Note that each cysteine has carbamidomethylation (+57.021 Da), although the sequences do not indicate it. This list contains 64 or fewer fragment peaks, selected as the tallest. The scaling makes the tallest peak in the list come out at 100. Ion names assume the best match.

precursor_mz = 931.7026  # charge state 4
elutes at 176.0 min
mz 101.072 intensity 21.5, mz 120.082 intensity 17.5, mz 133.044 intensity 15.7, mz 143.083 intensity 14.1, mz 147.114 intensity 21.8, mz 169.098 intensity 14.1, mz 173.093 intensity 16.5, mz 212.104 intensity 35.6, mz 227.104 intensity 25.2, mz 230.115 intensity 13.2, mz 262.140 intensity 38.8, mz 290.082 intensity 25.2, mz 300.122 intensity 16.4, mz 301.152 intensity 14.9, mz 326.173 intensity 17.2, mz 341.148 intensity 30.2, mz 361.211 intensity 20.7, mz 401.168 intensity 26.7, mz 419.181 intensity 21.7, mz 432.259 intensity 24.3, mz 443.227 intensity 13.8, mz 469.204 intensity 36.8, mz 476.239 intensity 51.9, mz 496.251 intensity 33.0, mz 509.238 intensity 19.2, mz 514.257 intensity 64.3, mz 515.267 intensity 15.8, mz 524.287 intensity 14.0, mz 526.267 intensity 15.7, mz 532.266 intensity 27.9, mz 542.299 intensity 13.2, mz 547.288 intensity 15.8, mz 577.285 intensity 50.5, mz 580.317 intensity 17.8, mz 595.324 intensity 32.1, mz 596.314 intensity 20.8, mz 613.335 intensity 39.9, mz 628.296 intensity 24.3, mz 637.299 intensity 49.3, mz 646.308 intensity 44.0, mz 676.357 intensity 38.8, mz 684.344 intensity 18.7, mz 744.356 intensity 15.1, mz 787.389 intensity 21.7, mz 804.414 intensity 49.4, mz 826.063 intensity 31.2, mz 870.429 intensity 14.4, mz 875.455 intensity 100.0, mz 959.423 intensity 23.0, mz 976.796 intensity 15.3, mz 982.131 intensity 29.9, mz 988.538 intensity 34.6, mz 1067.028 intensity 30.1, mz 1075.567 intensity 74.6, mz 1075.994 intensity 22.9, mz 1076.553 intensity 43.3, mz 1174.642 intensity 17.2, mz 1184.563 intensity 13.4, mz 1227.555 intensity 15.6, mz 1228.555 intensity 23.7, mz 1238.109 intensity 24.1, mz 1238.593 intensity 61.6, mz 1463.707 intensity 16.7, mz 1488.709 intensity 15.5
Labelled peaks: imm Q 101.072; imm F 120.082; imm C(cam) 133.044; b(2)+ 143.083; int. ATQ 301.152; int. PEV 326.173; y(4)+ 432.259; b(5)+ 443.227; b(6)-H2O+ 496.251; b(6)+ 514.257; y(5)+ 547.288; y(14)+++ 577.285; b(7)-H2O+ 595.324; b(7)-NH3+ 596.314; b(7)+ 613.335; y(6)+ 684.344; y(12)++ 744.356; y(20)+++ 826.063; y(7)+ 870.429; y(17)++ 1075.994; y(10)+ 1227.555; y(20)++ 1238.593
Proposed sequence: AAATQAVPAPNQQPEVFCNQ(deam)IFINNEWHDAVSR (about even); alternatively AAATQAVPAPNQQPEVFCN(deam)QIFINNEWHDAVSR (less likely); alternatively AAATQAVPAPNQQPEVFCNQIFINN(deam)EWHDAVSR (less likely); alternatively AAATQAVPAPNQQPEVFCNQIFIN(deam)NEWHDAVSR (less likely)
The fragments leave the site open.
From protein: Aldehyde dehydrogenase, mitochondrial (ALDH2, P05091)
Residues: 19-51
Species: Homo sapiens

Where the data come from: The sample was obtained from Homo sapiens. Fragmentation by HCD.